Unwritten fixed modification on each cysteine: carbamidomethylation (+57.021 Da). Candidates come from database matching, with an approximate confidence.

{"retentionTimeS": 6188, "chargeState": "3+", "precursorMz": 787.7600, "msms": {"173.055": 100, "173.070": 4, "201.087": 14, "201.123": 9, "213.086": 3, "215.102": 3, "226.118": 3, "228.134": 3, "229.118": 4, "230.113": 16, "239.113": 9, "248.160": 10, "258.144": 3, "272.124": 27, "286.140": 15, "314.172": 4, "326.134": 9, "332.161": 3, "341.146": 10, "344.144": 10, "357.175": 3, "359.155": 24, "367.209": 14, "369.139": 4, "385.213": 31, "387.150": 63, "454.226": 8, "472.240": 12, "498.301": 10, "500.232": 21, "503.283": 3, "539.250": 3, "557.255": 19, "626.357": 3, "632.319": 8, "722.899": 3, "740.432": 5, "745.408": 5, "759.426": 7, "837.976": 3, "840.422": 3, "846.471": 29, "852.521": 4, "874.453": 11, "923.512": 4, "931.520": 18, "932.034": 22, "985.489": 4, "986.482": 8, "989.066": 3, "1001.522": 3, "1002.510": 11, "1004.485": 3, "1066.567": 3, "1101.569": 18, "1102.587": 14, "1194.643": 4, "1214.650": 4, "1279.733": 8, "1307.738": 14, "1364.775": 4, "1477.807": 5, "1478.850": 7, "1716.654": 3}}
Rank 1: [Carbamyl]-EVDIGIPDATGRLEILQIHTK (confidence 90%)
Modified residues: carbamylation on the N-terminus | Formula: C103H173N29O34 | Mass error: -5.0 ppm | Protein match: Transitional endoplasmic reticulum ATPase (VCP, P55072) | Position in protein: 366-386 | Stretches of unproven order: P7-D8, A9-E14, T20-K21
Annotation:
ion	m/z
y2	248.160
y3	385.213
y4	498.301
y5	626.357
y7	852.521
y13++	740.432
y15++	846.471
y17++	931.520
b1	173.055
b2	272.124
b3	387.150
b4	500.232
b5	557.255
y3-H2O	367.209
b3-H2O	369.139
b5-H2O	539.250
a3	359.155
a4	472.240
internal DI-CO	201.123
internal PD	213.086
internal VD	215.102
internal DI	229.118
internal ATG	230.113
internal HT	239.113
internal DIG	286.140

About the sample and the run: The sample material stems from Homo sapiens. Experimental condition: material: cultured cells; fraction: HILIC fraction 12. Proteolysis was carried out with trypsin. Spectra were acquired by HCD fragmentation.